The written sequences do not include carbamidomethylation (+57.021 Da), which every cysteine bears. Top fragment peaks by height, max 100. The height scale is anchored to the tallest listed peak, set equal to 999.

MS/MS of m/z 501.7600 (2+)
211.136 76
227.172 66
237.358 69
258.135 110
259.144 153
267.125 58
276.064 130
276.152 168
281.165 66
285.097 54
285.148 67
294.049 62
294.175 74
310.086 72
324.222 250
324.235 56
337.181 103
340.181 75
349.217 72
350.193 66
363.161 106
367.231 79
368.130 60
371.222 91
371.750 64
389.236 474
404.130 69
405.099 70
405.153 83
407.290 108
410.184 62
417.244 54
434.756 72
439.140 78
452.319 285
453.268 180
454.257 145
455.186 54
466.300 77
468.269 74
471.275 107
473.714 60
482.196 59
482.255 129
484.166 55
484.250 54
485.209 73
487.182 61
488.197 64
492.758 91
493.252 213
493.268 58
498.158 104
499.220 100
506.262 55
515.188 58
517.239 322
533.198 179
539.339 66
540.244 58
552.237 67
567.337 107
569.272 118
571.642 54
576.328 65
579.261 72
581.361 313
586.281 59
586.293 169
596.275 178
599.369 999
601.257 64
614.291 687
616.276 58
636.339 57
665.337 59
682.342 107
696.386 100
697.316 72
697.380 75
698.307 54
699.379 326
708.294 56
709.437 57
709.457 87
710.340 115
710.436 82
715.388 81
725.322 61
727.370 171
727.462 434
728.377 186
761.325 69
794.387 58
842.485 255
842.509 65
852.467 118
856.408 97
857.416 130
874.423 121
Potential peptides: {"CDKPLLEK": "99%"}
Mods: only the fixed ones | Elemental formula: C43H75N11O14S | Monoisotopic mass: 1001.5216 Da | Intensity explained: 49% | Cleavages seen: 6 of 7 | Peptide ends: one end was not made by the enzyme | Order not shown by the fragments: P4-L5
Annotated peaks: 276.06 b2; 276.15 y2; 324.22 PLL internal; 371.22 y3-H2O; 389.24 y3; 452.32 KPLL internal; 453.27 PLLE internal; 454.26 DKPL internal; 492.76 p-H2O++; 493.25 p-NH3++; 581.36 y5-H2O; 586.29 a5; 596.28 b5-H2O; 599.37 y5; 614.29 b5; 699.38 a6; 709.46 y6-H2O; 710.34 b6-NH3; 710.44 y6-NH3; 727.37 b6; 727.46 y6; 842.49 y7; 856.41 b7

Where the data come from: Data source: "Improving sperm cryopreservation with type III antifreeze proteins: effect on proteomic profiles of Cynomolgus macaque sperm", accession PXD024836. Sample conditions: organism: Macaca fascicularis; material: sperm. Proteolytic enzyme: trypsin. Mass spectrometer used: timsTOF Pro.